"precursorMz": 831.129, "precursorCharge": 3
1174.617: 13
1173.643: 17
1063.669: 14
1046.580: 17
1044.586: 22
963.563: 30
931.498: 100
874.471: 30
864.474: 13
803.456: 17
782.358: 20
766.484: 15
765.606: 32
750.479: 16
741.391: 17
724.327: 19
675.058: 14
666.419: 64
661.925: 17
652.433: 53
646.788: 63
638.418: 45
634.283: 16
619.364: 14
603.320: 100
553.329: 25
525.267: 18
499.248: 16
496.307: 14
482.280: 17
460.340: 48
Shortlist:
1. TPLLAGLPEAVQQELGATVPFPSR, probability 0.90
Explained intensity: 49%
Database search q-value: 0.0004
Neutral mass: 2490.365 Da
Stretches of unproven order: T1-A5, P8-A10, V11-Q13, T18-V19, P20-R24
Identified fragments:
496.307 b(5)
499.248 int QQEL
525.267 int PEAVQ
553.329 b(6)
603.320 y(5)
666.419 b(7)
803.456 y(7)
874.471 y(8)
931.498 y(9)
963.563 b(10)
1044.586 y(10)
1173.643 y(11)

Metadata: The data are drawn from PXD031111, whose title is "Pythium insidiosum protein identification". This sample is of Pythium sp. PV So7 origin. The study profiles the secreted/extracellular proteome (secretome) of the human and animal pathogenic oomycete Pythium insidiosum, strain Pi-S, a clinical isolate. Cell-free culture filtrates from cultures grown at ambient (25 °C) and body (37 °C) temperature were analysed in duplicate to find temperature-responsive secreted proteins. Sample details: strain: Pi-S; material: cell-free culture filtrate; medium: Sabouraud dextrose broth; time: 7 days; treatment: 37 °C (body temperature). Cleaved with trypsin. Recorded on Bruker Daltonics micrOTOF series.